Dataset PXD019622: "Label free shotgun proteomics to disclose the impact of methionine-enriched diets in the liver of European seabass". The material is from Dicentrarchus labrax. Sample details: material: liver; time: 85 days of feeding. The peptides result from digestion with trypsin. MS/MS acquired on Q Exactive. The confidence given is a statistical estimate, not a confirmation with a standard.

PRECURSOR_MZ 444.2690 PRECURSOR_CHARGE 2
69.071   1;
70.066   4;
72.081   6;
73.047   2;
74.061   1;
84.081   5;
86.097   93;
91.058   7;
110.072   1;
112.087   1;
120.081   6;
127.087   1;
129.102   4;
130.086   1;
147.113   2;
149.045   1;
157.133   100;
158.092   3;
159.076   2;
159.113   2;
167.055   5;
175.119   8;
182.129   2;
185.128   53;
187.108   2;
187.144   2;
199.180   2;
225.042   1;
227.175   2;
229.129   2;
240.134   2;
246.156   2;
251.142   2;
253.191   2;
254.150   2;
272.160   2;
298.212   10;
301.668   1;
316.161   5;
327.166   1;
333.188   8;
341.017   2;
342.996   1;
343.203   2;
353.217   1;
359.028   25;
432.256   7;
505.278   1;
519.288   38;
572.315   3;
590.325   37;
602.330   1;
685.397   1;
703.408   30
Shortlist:
#1 AILASVSAR 99%
Chemical formula: C38H70N12O12
Precursor error: -0.2 ppm
Intensity explained: 83%
Backbone bonds with an ion: 7 of 8
Observed mass: 886.523 Da
Fragment annotation:
| m/z | ion |
|---|---|
| 72.081 | imm(V) |
| 86.097 | imm(L/I) |
| 112.087 | imm(R-NH3) |
| 157.133 | a2 |
| 158.092 | y1-NH3 |
| 159.076 | AS internal |
| 159.113 | SV-CO internal |
| 175.119 | y1 |
| 185.128 | b2 |
| 187.108 | SV internal |
| 199.180 | IL-CO internal |
| 227.175 | IL internal |
| 229.129 | y2-NH3 |
| 246.156 | y2 |
| 251.142 | y5-H2O++ |
| 254.150 | LAS-H2O internal |
| 272.160 | LAS internal |
| 298.212 | b3 |
| 316.161 | y3-NH3 |
| 333.188 | y3 |
| 343.203 | y7-H2O++ |
| 432.256 | y4 |
| 519.288 | y5 |
| 572.315 | y6-H2O |
| 590.325 | y6 |
| 685.397 | y7-H2O |
| 703.408 | y7 |